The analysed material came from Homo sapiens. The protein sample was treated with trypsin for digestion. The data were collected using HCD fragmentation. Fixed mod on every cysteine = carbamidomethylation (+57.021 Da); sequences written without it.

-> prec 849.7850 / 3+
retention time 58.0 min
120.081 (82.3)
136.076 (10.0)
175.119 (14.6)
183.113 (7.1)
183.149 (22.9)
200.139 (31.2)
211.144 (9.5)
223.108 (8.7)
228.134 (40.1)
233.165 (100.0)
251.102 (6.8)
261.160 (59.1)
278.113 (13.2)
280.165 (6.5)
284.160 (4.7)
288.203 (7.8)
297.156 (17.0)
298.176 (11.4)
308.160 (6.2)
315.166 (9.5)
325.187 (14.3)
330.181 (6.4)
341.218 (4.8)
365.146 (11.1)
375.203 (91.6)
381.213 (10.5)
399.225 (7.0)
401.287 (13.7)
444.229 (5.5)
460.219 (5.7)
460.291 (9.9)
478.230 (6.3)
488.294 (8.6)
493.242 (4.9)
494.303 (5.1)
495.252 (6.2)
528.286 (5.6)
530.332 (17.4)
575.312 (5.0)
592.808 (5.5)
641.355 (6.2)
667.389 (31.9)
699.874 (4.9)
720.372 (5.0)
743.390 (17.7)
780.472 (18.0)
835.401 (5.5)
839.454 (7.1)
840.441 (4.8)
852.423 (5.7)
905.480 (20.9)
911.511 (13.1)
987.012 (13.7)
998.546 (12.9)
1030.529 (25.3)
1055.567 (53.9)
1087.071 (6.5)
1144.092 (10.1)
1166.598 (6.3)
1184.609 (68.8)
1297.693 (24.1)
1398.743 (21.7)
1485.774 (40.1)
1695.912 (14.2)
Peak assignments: 175.12 y1, 288.20 y2, 401.29 y3, 530.33 y4, 667.39 y5, 780.47 y6, 911.51 y7, 998.55 y8, 1055.57 y9, 528.29 y9²⁺, 1184.61 y10, 592.81 y10²⁺, 1297.69 y11, 1398.74 y12, 699.87 y12²⁺, 1485.77 y13, 743.39 y13²⁺, 1695.91 y15, 905.48 y16²⁺, 987.01 y17²⁺, 1030.53 y18²⁺, 1087.07 y19²⁺, 1144.09 y20²⁺, 261.16 b2, 375.20 b3, 852.42 b7, 1166.60 y10-H2O, 839.45 y15-H2O²⁺, 720.37 b6-H2O, 835.40 b7-NH3, 233.17 a2, 183.15 internal PI-CO, 200.14 internal LN-CO, 211.14 internal PI, 223.11 internal SY-CO, 228.13 internal LN, 251.10 internal SY, 278.11 internal YN, 280.17 internal PIS-H2O, 297.16 internal NLS-H2O, 298.18 internal PIS, 315.17 internal NLS, 325.19 internal NPI, 341.22 internal LNL, 365.15 internal SYN, 399.23 internal PIST, 478.23 internal NLSY, 641.36 internal PISTIE, 120.08 Imm-F, 136.08 Imm-Y
Sequences that fit:
1) FLNLSYNPISTIEGSMLHELLR 99%
PTMs: none
Elemental formula: C115H183N29O34S
Theoretical neutral mass: 2546.3203 Da
Matched intensity: 92%
Bond coverage: 19 of 21
Observed mass: 2546.333 Da